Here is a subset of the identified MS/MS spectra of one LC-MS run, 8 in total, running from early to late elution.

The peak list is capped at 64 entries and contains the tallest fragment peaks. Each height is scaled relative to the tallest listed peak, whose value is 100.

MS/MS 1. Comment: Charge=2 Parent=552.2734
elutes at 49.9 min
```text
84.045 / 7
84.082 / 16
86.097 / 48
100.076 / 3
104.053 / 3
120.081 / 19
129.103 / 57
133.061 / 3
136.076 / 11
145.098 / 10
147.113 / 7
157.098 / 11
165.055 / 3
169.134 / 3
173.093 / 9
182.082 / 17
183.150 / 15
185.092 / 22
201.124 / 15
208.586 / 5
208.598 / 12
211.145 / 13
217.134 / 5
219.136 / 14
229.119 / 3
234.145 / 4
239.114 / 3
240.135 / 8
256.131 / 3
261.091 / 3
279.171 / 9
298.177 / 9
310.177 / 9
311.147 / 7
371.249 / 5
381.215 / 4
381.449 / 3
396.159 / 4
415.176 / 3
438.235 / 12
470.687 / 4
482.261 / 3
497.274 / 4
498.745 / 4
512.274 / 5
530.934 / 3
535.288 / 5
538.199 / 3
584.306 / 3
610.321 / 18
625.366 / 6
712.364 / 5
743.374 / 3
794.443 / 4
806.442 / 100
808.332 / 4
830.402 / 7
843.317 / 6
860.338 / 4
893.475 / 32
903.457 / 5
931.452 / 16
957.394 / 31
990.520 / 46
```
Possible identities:
1. ATTSNFTFSK	90%
Modified residues: none | Elemental formula: C49H74N12O17 | Calculated mass: 1102.5295 Da | Precursor error: +2.5 ppm | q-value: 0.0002 | Protein match: Germinal-center associated nuclear protein (MCM3AP, O60318) | Stretches of unproven order: A1-T2, N5-F6
Labelled peaks:
```text
84.045 / 7 (n/a)
84.082 / 16 (Imm-K-NH3)
86.097 / 48 (n/a)
100.076 / 3 (n/a)
104.053 / 3 (n/a)
120.081 / 19 (Imm-F)
129.103 / 57 (y1-H2O)
133.061 / 3 (n/a)
136.076 / 11 (n/a)
145.098 / 10 (a2)
147.113 / 7 (y1)
157.098 / 11 (n/a)
165.055 / 3 (n/a)
169.134 / 3 (n/a)
173.093 / 9 (b2)
182.082 / 17 (n/a)
183.150 / 15 (n/a)
185.092 / 22 (n/a)
201.124 / 15 (n/a)
208.586 / 5 (n/a)
208.598 / 12 (n/a)
211.145 / 13 (n/a)
217.134 / 5 (n/a)
219.136 / 14 (n/a)
229.119 / 3 (n/a)
234.145 / 4 (y2)
239.114 / 3 (n/a)
240.135 / 8 (n/a)
256.131 / 3 (b3-H2O)
261.091 / 3 (n/a)
279.171 / 9 (n/a)
298.177 / 9 (n/a)
310.177 / 9 (n/a)
311.147 / 7 (n/a)
371.249 / 5 (n/a)
381.215 / 4 (y3)
381.449 / 3 (n/a)
396.159 / 4 (n/a)
415.176 / 3 (n/a)
438.235 / 12 (n/a)
470.687 / 4 (n/a)
482.261 / 3 (y4)
497.274 / 4 (n/a)
498.745 / 4 (n/a)
512.274 / 5 (n/a)
530.934 / 3 (n/a)
535.288 / 5 (n/a)
538.199 / 3 (n/a)
584.306 / 3 (n/a)
610.321 / 18 (n/a)
625.366 / 6 (n/a)
712.364 / 5 (n/a)
743.374 / 3 (y6)
794.443 / 4 (n/a)
806.442 / 100 (n/a)
808.332 / 4 (n/a)
830.402 / 7 (y7)
843.317 / 6 (n/a)
860.338 / 4 (n/a)
893.475 / 32 (n/a)
903.457 / 5 (n/a)
931.452 / 16 (y8)
957.394 / 31 (n/a)
990.520 / 46 (n/a)
```
Probable second peptide in the scan: LPSPVTAQKY (2+), giving y1 182.082, b2 211.145, b3 298.177, y2 310.177, y3 438.235, y5 610.321, b8 794.443, y7 806.442, y8 893.475

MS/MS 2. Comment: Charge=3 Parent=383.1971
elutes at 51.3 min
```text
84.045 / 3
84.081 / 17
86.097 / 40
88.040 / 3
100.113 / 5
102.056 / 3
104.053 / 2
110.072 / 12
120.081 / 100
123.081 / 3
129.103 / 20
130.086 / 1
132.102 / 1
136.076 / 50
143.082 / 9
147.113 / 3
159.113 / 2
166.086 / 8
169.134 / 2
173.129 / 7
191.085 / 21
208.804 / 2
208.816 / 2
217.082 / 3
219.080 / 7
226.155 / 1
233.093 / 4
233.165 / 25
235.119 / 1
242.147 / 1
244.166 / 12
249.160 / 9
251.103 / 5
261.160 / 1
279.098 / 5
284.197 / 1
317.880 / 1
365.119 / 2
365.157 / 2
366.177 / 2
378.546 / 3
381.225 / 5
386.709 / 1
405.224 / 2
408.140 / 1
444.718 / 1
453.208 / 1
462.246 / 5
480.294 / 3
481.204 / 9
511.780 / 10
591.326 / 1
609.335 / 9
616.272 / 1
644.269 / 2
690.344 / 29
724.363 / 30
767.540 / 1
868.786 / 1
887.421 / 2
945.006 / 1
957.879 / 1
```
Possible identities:
1. FLYDEVHPK	99%
Modified residues: none | Elemental formula: C55H78N12O15 | Calculated mass: 1146.5710 Da | Precursor error: -1.3 ppm | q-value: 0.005 | Protein match: Twinfilin-2 (TWF2, Q6IBS0) | Stretches of unproven order: F1-L2
Labelled peaks:
```text
84.045 / 3 (Imm-E-H2O)
84.081 / 17 (Imm-K-NH3)
86.097 / 40 (Imm-L/I)
88.040 / 3 (Imm-D)
100.113 / 5 (n/a)
102.056 / 3 (Imm-E)
104.053 / 2 (n/a)
110.072 / 12 (Imm-H)
120.081 / 100 (Imm-F)
123.081 / 3 (n/a)
129.103 / 20 (y1-H2O)
130.086 / 1 (y1-NH3)
132.102 / 1 (n/a)
136.076 / 50 (Imm-Y)
143.082 / 9 (n/a)
147.113 / 3 (y1)
159.113 / 2 (n/a)
166.086 / 8 (n/a)
169.134 / 2 (n/a)
173.129 / 7 (n/a)
191.085 / 21 (n/a)
208.804 / 2 (n/a)
208.816 / 2 (n/a)
217.082 / 3 (n/a)
219.080 / 7 (n/a)
226.155 / 1 (y2-H2O)
233.093 / 4 (n/a)
233.165 / 25 (a2)
235.119 / 1 (internal HP)
242.147 / 1 (n/a)
244.166 / 12 (y2)
249.160 / 9 (n/a)
251.103 / 5 (internal YD-CO)
261.160 / 1 (b2)
279.098 / 5 (internal YD)
284.197 / 1 (n/a)
317.880 / 1 (n/a)
365.119 / 2 (n/a)
365.157 / 2 (n/a)
366.177 / 2 (internal EVH)
378.546 / 3 (n/a)
381.225 / 5 (y3)
386.709 / 1 (n/a)
405.224 / 2 (n/a)
408.140 / 1 (internal YDE)
444.718 / 1 (n/a)
453.208 / 1 (n/a)
462.246 / 5 (n/a)
480.294 / 3 (y4)
481.204 / 9 (internal DEVH)
511.780 / 10 (n/a)
591.326 / 1 (y5-H2O)
609.335 / 9 (y5)
616.272 / 1 (n/a)
644.269 / 2 (n/a)
690.344 / 29 (n/a)
724.363 / 30 (y6)
767.540 / 1 (n/a)
868.786 / 1 (n/a)
887.421 / 2 (y7)
945.006 / 1 (n/a)
957.879 / 1 (n/a)
```

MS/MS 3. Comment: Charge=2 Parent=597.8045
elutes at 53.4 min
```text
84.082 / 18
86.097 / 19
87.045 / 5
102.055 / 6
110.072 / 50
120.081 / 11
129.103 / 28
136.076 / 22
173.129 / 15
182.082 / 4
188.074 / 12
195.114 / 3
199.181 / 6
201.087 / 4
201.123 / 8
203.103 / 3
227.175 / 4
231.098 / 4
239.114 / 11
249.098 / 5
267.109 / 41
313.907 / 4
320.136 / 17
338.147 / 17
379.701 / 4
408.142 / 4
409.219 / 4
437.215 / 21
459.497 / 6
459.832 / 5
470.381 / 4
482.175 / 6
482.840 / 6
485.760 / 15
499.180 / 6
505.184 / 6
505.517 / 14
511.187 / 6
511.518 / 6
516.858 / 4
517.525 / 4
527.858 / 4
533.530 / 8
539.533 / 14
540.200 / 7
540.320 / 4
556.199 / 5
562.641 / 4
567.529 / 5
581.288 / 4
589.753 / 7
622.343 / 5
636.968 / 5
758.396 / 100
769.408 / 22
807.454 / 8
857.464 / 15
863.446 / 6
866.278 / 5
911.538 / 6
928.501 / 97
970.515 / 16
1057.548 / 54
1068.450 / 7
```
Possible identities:
1. HEAVPGVRGSW	90%
Modified residues: none | Elemental formula: C53H79N17O15 | Calculated mass: 1193.5942 Da | Precursor error: +0.2 ppm | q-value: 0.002 | Protein match: SHC-transforming protein 2 (SHC2, P98077) | Stretches of unproven order: P5-W11
Labelled peaks:
```text
84.082 / 18 (n/a)
86.097 / 19 (n/a)
87.045 / 5 (n/a)
102.055 / 6 (Imm-E)
110.072 / 50 (Imm-H)
120.081 / 11 (n/a)
129.103 / 28 (n/a)
136.076 / 22 (n/a)
173.129 / 15 (n/a)
182.082 / 4 (n/a)
188.074 / 12 (n/a)
195.114 / 3 (n/a)
199.181 / 6 (n/a)
201.087 / 4 (internal EA)
201.123 / 8 (n/a)
203.103 / 3 (n/a)
227.175 / 4 (n/a)
231.098 / 4 (n/a)
239.114 / 11 (a2)
249.098 / 5 (b2-H2O)
267.109 / 41 (b2)
313.907 / 4 (n/a)
320.136 / 17 (b3-H2O)
338.147 / 17 (b3)
379.701 / 4 (y7^2+)
408.142 / 4 (n/a)
409.219 / 4 (a4)
437.215 / 21 (b4)
459.497 / 6 (n/a)
459.832 / 5 (n/a)
470.381 / 4 (n/a)
482.175 / 6 (n/a)
482.840 / 6 (n/a)
485.760 / 15 (n/a)
499.180 / 6 (n/a)
505.184 / 6 (n/a)
505.517 / 14 (n/a)
511.187 / 6 (n/a)
511.518 / 6 (n/a)
516.858 / 4 (n/a)
517.525 / 4 (n/a)
527.858 / 4 (n/a)
533.530 / 8 (n/a)
539.533 / 14 (n/a)
540.200 / 7 (n/a)
540.320 / 4 (n/a)
556.199 / 5 (n/a)
562.641 / 4 (n/a)
567.529 / 5 (n/a)
581.288 / 4 (n/a)
589.753 / 7 (n/a)
622.343 / 5 (n/a)
636.968 / 5 (n/a)
758.396 / 100 (y7)
769.408 / 22 (n/a)
807.454 / 8 (n/a)
857.464 / 15 (y8)
863.446 / 6 (n/a)
866.278 / 5 (n/a)
911.538 / 6 (n/a)
928.501 / 97 (y9)
970.515 / 16 (n/a)
1057.548 / 54 (y10)
1068.450 / 7 (n/a)
```

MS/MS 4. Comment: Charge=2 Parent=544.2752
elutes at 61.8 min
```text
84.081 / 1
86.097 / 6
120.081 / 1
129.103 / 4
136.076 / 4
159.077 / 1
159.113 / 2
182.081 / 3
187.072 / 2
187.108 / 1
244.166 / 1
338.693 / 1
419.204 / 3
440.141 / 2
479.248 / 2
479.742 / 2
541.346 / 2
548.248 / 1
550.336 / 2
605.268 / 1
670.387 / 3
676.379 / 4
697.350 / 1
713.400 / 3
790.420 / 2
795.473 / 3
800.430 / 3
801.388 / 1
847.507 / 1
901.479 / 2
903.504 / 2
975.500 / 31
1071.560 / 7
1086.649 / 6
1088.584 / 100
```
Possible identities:
1. GETSYIRVY	90%
Modified residues: none | Elemental formula: C49H74N12O16 | Calculated mass: 1086.5346 Da | Precursor error: +1.2 ppm | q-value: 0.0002 | Protein match: Serine/arginine-rich splicing factor 9 (SRSF9, Q13242) | Stretches of unproven order: G1-E2, I6-V8
Labelled peaks:
```text
84.081 / 1 (n/a)
86.097 / 6 (Imm-L/I)
120.081 / 1 (n/a)
129.103 / 4 (n/a)
136.076 / 4 (Imm-Y)
159.077 / 1 (a2)
159.113 / 2 (n/a)
182.081 / 3 (y1)
187.072 / 2 (b2)
187.108 / 1 (n/a)
244.166 / 1 (n/a)
338.693 / 1 (n/a)
419.204 / 3 (n/a)
440.141 / 2 (n/a)
479.248 / 2 (n/a)
479.742 / 2 (n/a)
541.346 / 2 (n/a)
548.248 / 1 (n/a)
550.336 / 2 (y4)
605.268 / 1 (n/a)
670.387 / 3 (n/a)
676.379 / 4 (n/a)
697.350 / 1 (n/a)
713.400 / 3 (y5)
790.420 / 2 (n/a)
795.473 / 3 (n/a)
800.430 / 3 (y6)
801.388 / 1 (n/a)
847.507 / 1 (n/a)
901.479 / 2 (y7)
903.504 / 2 (n/a)
975.500 / 31 (n/a)
1071.560 / 7 (n/a)
1086.649 / 6 (n/a)
1088.584 / 100 (n/a)
```
Probable second peptide in the scan: RFDEGPVRL (2+), giving b3 419.204, y5 541.346, b4 548.248, b5 605.268, y6 670.387, b7 801.388

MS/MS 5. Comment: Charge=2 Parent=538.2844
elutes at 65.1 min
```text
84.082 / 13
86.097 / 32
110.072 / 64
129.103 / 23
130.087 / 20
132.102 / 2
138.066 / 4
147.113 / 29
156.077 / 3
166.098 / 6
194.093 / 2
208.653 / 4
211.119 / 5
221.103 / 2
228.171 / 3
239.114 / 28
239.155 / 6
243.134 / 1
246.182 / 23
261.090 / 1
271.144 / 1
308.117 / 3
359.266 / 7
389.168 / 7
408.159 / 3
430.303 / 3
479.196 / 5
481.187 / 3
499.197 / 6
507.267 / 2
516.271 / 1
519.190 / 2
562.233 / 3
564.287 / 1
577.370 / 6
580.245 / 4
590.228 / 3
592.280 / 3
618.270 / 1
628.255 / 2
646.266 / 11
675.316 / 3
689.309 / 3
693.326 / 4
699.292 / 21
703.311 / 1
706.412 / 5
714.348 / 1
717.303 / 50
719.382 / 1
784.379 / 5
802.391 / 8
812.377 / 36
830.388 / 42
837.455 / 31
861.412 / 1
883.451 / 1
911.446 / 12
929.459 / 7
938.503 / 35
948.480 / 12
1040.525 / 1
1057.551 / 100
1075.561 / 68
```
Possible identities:
1. HTMEFALVK	99%
Modified residues: none | Elemental formula: C49H78N12O13S | Calculated mass: 1074.5532 Da | Precursor error: +1.0 ppm | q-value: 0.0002 | Protein match: Necdin (NDN, Q99608) | Stretches of unproven order: none
Labelled peaks:
```text
84.082 / 13 (Imm-K-NH3)
86.097 / 32 (Imm-L/I)
110.072 / 64 (Imm-H)
129.103 / 23 (y1-H2O)
130.087 / 20 (y1-NH3)
132.102 / 2 (n/a)
138.066 / 4 (n/a)
147.113 / 29 (y1)
156.077 / 3 (n/a)
166.098 / 6 (n/a)
194.093 / 2 (n/a)
208.653 / 4 (n/a)
211.119 / 5 (a2)
221.103 / 2 (b2-H2O)
228.171 / 3 (y2-H2O)
239.114 / 28 (b2)
239.155 / 6 (n/a)
243.134 / 1 (n/a)
246.182 / 23 (y2)
261.090 / 1 (internal ME)
271.144 / 1 (n/a)
308.117 / 3 (n/a)
359.266 / 7 (y3)
389.168 / 7 (n/a)
408.159 / 3 (internal MEF)
430.303 / 3 (y4)
479.196 / 5 (internal MEFA)
481.187 / 3 (b4-H2O)
499.197 / 6 (b4)
507.267 / 2 (n/a)
516.271 / 1 (n/a)
519.190 / 2 (n/a)
562.233 / 3 (n/a)
564.287 / 1 (n/a)
577.370 / 6 (y5)
580.245 / 4 (n/a)
590.228 / 3 (n/a)
592.280 / 3 (n/a)
618.270 / 1 (a5)
628.255 / 2 (b5-H2O)
646.266 / 11 (b5)
675.316 / 3 (n/a)
689.309 / 3 (a6)
693.326 / 4 (n/a)
699.292 / 21 (b6-H2O)
703.311 / 1 (n/a)
706.412 / 5 (y6)
714.348 / 1 (n/a)
717.303 / 50 (b6)
719.382 / 1 (n/a)
784.379 / 5 (n/a)
802.391 / 8 (a7)
812.377 / 36 (b7-H2O)
830.388 / 42 (b7)
837.455 / 31 (y7)
861.412 / 1 (n/a)
883.451 / 1 (n/a)
911.446 / 12 (b8-H2O)
929.459 / 7 (b8)
938.503 / 35 (y8)
948.480 / 12 (n/a)
1040.525 / 1 (n/a)
1057.551 / 100 (n/a)
1075.561 / 68 (precursor)
```

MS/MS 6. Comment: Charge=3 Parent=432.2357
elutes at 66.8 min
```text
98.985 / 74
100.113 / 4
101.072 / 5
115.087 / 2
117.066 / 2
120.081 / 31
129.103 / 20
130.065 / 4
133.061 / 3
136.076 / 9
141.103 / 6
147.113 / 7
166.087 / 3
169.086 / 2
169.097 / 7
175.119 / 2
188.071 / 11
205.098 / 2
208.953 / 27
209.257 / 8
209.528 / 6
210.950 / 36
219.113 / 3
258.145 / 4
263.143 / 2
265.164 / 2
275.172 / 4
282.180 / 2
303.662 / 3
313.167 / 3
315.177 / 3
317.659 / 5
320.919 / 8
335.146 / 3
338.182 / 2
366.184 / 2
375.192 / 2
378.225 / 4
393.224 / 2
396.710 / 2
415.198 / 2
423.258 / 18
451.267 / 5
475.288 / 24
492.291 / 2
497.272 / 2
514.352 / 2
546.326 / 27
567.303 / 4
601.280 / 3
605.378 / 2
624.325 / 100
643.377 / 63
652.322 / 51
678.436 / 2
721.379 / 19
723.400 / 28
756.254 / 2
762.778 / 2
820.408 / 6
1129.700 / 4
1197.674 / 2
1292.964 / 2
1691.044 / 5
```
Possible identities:
1. GSFRGFPALSQK	90%
Modified residues: none | Elemental formula: C59H91N17O16 | Calculated mass: 1293.6830 Da | Precursor error: +1.8 ppm | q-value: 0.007 | Stretches of unproven order: G1-F6, L9-S10
Labelled peaks:
```text
98.985 / 74 (n/a)
100.113 / 4 (n/a)
101.072 / 5 (Imm-Q)
115.087 / 2 (n/a)
117.066 / 2 (a2)
120.081 / 31 (Imm-F)
129.103 / 20 (y1-H2O)
130.065 / 4 (n/a)
133.061 / 3 (n/a)
136.076 / 9 (n/a)
141.103 / 6 (n/a)
147.113 / 7 (y1)
166.087 / 3 (n/a)
169.086 / 2 (n/a)
169.097 / 7 (n/a)
175.119 / 2 (n/a)
188.071 / 11 (n/a)
205.098 / 2 (n/a)
208.953 / 27 (n/a)
209.257 / 8 (n/a)
209.528 / 6 (n/a)
210.950 / 36 (n/a)
219.113 / 3 (n/a)
258.145 / 4 (y2-NH3)
263.143 / 2 (n/a)
265.164 / 2 (n/a)
275.172 / 4 (y2)
282.180 / 2 (internal PAL)
303.662 / 3 (n/a)
313.167 / 3 (n/a)
315.177 / 3 (n/a)
317.659 / 5 (b6-H2O^2+)
320.919 / 8 (n/a)
335.146 / 3 (n/a)
338.182 / 2 (n/a)
366.184 / 2 (b7-H2O^2+)
375.192 / 2 (b7^2+)
378.225 / 4 (n/a)
393.224 / 2 (n/a)
396.710 / 2 (n/a)
415.198 / 2 (n/a)
423.258 / 18 (n/a)
451.267 / 5 (n/a)
475.288 / 24 (y4)
492.291 / 2 (n/a)
497.272 / 2 (internal PALSQ)
514.352 / 2 (n/a)
546.326 / 27 (y5)
567.303 / 4 (n/a)
601.280 / 3 (n/a)
605.378 / 2 (n/a)
624.325 / 100 (a6)
643.377 / 63 (y6)
652.322 / 51 (b6)
678.436 / 2 (n/a)
721.379 / 19 (n/a)
723.400 / 28 (n/a)
756.254 / 2 (n/a)
762.778 / 2 (n/a)
820.408 / 6 (b8)
1129.700 / 4 (n/a)
1197.674 / 2 (n/a)
1292.964 / 2 (n/a)
1691.044 / 5 (n/a)
```

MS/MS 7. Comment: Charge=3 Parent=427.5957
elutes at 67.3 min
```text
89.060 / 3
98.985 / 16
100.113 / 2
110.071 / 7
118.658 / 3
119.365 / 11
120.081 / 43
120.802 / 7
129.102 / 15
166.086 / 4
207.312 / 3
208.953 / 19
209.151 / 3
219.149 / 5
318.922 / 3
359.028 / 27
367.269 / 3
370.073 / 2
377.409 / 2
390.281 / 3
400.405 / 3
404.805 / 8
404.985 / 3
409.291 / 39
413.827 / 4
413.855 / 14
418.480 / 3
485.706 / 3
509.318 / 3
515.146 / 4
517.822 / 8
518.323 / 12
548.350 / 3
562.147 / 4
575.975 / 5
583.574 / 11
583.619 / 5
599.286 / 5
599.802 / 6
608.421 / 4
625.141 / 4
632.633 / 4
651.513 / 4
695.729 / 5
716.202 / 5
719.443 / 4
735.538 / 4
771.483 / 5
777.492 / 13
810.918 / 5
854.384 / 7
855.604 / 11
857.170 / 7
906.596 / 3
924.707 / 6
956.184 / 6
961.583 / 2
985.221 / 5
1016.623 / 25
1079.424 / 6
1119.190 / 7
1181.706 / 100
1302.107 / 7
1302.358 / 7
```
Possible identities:
1. VFEKTKRLLF	99%
Modified residues: none | Elemental formula: C62H101N15O14 | Calculated mass: 1279.7652 Da | Precursor error: +0.0 ppm | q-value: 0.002 | Protein match: Apoptosis regulatory protein Siva (SIVA1, O15304) | Stretches of unproven order: E3-K4, T5-L9
Labelled peaks:
```text
89.060 / 3 (n/a)
98.985 / 16 (n/a)
100.113 / 2 (n/a)
110.071 / 7 (n/a)
118.658 / 3 (n/a)
119.365 / 11 (n/a)
120.081 / 43 (Imm-F)
120.802 / 7 (n/a)
129.102 / 15 (n/a)
166.086 / 4 (y1)
207.312 / 3 (n/a)
208.953 / 19 (n/a)
209.151 / 3 (n/a)
219.149 / 5 (a2)
318.922 / 3 (n/a)
359.028 / 27 (n/a)
367.269 / 3 (n/a)
370.073 / 2 (n/a)
377.409 / 2 (n/a)
390.281 / 3 (n/a)
400.405 / 3 (n/a)
404.805 / 8 (n/a)
404.985 / 3 (n/a)
409.291 / 39 (n/a)
413.827 / 4 (n/a)
413.855 / 14 (n/a)
418.480 / 3 (n/a)
485.706 / 3 (n/a)
509.318 / 3 (n/a)
515.146 / 4 (n/a)
517.822 / 8 (y8^2+)
518.323 / 12 (n/a)
548.350 / 3 (n/a)
562.147 / 4 (n/a)
575.975 / 5 (n/a)
583.574 / 11 (n/a)
583.619 / 5 (n/a)
599.286 / 5 (n/a)
599.802 / 6 (n/a)
608.421 / 4 (n/a)
625.141 / 4 (n/a)
632.633 / 4 (n/a)
651.513 / 4 (n/a)
695.729 / 5 (n/a)
716.202 / 5 (n/a)
719.443 / 4 (n/a)
735.538 / 4 (n/a)
771.483 / 5 (n/a)
777.492 / 13 (y6)
810.918 / 5 (n/a)
854.384 / 7 (n/a)
855.604 / 11 (n/a)
857.170 / 7 (n/a)
906.596 / 3 (n/a)
924.707 / 6 (n/a)
956.184 / 6 (n/a)
961.583 / 2 (n/a)
985.221 / 5 (n/a)
1016.623 / 25 (y8-H2O)
1079.424 / 6 (n/a)
1119.190 / 7 (n/a)
1181.706 / 100 (y9)
1302.107 / 7 (n/a)
1302.358 / 7 (n/a)
```

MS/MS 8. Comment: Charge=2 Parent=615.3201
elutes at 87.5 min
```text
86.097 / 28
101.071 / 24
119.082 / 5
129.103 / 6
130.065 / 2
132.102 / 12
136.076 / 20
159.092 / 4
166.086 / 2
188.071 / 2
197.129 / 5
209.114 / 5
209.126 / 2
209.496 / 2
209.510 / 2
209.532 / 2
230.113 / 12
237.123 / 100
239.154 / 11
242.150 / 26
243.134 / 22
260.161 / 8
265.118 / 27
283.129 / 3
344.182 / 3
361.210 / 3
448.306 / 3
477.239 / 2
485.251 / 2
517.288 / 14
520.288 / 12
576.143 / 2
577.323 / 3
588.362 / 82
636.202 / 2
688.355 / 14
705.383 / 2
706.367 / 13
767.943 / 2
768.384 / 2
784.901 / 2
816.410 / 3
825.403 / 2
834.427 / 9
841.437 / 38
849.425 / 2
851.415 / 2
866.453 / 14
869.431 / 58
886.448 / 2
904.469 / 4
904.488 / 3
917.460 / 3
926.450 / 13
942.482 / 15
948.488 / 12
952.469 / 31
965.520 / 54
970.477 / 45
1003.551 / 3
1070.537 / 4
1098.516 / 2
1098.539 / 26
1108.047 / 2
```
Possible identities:
1. TYVRWYTQL	99%
Modified residues: none | Elemental formula: C59H84N14O15 | Calculated mass: 1228.6241 Da | Precursor error: +1.3 ppm | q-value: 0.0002 | Protein match: Chloride channel CLIC-like protein 1 (CLCC1, Q96S66) | Stretches of unproven order: T1-Y2
Labelled peaks:
```text
86.097 / 28 (Imm-L/I)
101.071 / 24 (Imm-Q)
119.082 / 5 (n/a)
129.103 / 6 (n/a)
130.065 / 2 (n/a)
132.102 / 12 (y1)
136.076 / 20 (Imm-Y)
159.092 / 4 (Imm-W)
166.086 / 2 (n/a)
188.071 / 2 (n/a)
197.129 / 5 (n/a)
209.114 / 5 (n/a)
209.126 / 2 (n/a)
209.496 / 2 (n/a)
209.510 / 2 (n/a)
209.532 / 2 (n/a)
230.113 / 12 (internal TQ)
237.123 / 100 (a2)
239.154 / 11 (n/a)
242.150 / 26 (y2-H2O)
243.134 / 22 (y2-NH3)
260.161 / 8 (y2)
265.118 / 27 (b2)
283.129 / 3 (n/a)
344.182 / 3 (y3-NH3)
361.210 / 3 (y3)
448.306 / 3 (n/a)
477.239 / 2 (n/a)
485.251 / 2 (n/a)
517.288 / 14 (n/a)
520.288 / 12 (b4)
576.143 / 2 (n/a)
577.323 / 3 (n/a)
588.362 / 82 (n/a)
636.202 / 2 (n/a)
688.355 / 14 (b5-H2O)
705.383 / 2 (n/a)
706.367 / 13 (b5)
767.943 / 2 (n/a)
768.384 / 2 (n/a)
784.901 / 2 (n/a)
816.410 / 3 (n/a)
825.403 / 2 (n/a)
834.427 / 9 (n/a)
841.437 / 38 (a6)
849.425 / 2 (y6-NH3)
851.415 / 2 (b6-H2O)
866.453 / 14 (y6)
869.431 / 58 (b6)
886.448 / 2 (n/a)
904.469 / 4 (n/a)
904.488 / 3 (n/a)
917.460 / 3 (n/a)
926.450 / 13 (n/a)
942.482 / 15 (a7)
948.488 / 12 (y7-NH3)
952.469 / 31 (b7-H2O)
965.520 / 54 (y7)
970.477 / 45 (b7)
1003.551 / 3 (n/a)
1070.537 / 4 (a8)
1098.516 / 2 (n/a)
1098.539 / 26 (b8)
1108.047 / 2 (n/a)
```

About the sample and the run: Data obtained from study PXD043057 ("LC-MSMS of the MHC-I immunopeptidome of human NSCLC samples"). The sample was sourced from Homo sapiens. Sample details: material: lung tumor tissue; clinical group: non-small cell lung carcinoma; extract: MHC class I immunoprecipitation (W6/32), eluted peptides. Digestion enzyme: none used. Instrument: orbitrap.